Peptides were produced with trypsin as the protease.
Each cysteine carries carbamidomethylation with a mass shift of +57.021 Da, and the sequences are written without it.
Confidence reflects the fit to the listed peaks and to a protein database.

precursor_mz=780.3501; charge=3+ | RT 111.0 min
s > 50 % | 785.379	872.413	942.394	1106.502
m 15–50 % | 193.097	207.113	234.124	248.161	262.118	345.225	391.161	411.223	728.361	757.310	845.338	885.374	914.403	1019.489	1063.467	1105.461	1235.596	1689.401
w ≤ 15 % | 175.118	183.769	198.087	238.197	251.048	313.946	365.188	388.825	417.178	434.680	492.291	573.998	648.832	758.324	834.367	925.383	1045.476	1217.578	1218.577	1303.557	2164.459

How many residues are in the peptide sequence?
Number of residues: 22.

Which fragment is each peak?
y2 (248.161), y3 (411.223), y6 (728.361), y7 (785.379), y8 (872.413), y9 (1019.489), y10 (1106.502), b8 (757.310), b9 (885.374), b10 (942.394), b11 (1105.461), b10-NH3 (925.383)

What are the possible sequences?
* APNGSDSQQGYQSFSGPGYYTK: 90%

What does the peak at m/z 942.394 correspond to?
The peak at m/z 942.394 is b10: the first 10 residues (APNGSDSQQG), charge 1+.